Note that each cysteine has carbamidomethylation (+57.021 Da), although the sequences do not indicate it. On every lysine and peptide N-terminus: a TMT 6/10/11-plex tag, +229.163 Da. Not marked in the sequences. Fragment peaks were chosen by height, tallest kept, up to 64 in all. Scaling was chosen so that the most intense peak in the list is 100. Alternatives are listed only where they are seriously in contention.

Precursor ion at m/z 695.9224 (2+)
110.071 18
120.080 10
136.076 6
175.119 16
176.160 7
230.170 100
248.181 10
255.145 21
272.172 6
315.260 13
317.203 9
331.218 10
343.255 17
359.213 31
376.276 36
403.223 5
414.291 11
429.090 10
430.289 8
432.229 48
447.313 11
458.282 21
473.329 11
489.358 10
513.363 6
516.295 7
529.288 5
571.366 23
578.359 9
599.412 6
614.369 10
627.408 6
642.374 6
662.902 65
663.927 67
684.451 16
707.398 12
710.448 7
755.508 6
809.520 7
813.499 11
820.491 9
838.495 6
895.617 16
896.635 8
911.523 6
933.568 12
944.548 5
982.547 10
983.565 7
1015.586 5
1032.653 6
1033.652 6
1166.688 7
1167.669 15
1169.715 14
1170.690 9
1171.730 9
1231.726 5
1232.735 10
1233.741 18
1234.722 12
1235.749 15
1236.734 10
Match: EVLIEMAK
Conf.: almost certain, 99%
Chemical formula: C57[13C]8H113N11[15N]2O17S | Calculated mass: 1389.8307 Da | Precursor mass error: -0.3 ppm | Explained intensity: 35% | Cleavages seen: 7 of 7 | From protein: S-methyl-5'-thioadenosine phosphorylase (Mtap, Q7TP15) | Organism: Rattus norvegicus | Order taken from the database: none
Assignments: {"376.276": "y1", "447.313": "y2", "578.359": "y3", "707.398": "y4", "820.491": "y5", "933.568": "y6", "1032.653": "y7", "359.213": "b1", "458.282": "b2", "571.366": "b3", "684.451": "b4", "813.499": "b5", "944.548": "b6", "1015.586": "b7", "331.218": "a1", "430.289": "a2", "230.170": "intact tag", "1033.652": "y7 M+1"}

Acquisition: This sample is of Rattus norvegicus origin. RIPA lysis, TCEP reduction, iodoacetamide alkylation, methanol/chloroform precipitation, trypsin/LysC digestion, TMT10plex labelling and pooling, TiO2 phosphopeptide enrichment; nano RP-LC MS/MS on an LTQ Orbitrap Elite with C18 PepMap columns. Sample details: strain: INS-1E; material: cell lysate; medium: Krebs-Ringer bicarbonate HEPES buffer; multiplexed conditions: high glucose 16.7 mM and low glucose 2.5 mM at 5, 30 and 60 min. Enzyme: trypsin. These spectra were measured on LTQ Orbitrap Elite.